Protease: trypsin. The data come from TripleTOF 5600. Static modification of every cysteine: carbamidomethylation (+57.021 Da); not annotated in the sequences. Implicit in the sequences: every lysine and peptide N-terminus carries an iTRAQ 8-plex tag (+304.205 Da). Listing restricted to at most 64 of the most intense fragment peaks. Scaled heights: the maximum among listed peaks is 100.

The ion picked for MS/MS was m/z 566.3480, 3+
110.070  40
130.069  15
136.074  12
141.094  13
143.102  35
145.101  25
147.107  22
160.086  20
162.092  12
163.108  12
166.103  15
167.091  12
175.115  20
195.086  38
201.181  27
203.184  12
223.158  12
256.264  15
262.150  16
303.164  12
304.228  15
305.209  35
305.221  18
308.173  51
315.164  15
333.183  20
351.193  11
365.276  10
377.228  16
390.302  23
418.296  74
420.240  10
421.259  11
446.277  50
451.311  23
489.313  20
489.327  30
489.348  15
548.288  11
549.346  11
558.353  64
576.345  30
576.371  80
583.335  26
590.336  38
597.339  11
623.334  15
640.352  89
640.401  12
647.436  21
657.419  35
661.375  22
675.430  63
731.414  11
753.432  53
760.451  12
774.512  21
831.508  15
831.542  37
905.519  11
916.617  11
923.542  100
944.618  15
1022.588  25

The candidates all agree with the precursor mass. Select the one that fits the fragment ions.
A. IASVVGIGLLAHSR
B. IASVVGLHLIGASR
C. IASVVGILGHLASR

C

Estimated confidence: very high
Explained peaks: 110.070 -> H immonium, 167.091 -> int GH-CO, 195.086 -> int GH, 262.150 -> y2, 308.173 -> int LGH, 333.183 -> y3, 377.228 -> y7++, 390.302 -> a1, 418.296 -> b1, 446.277 -> y4, 489.327 -> b2, 558.353 -> b3-H2O, 576.371 -> b3, 583.335 -> y5, 623.334 -> y6-NH3, 640.352 -> y6, 647.436 -> a4, 657.419 -> b4-H2O, 675.430 -> b4, 753.432 -> y7, 774.512 -> b5, 831.508 -> b6, 905.519 -> y9-H2O, 916.617 -> a7, 923.542 -> y9, 944.618 -> b7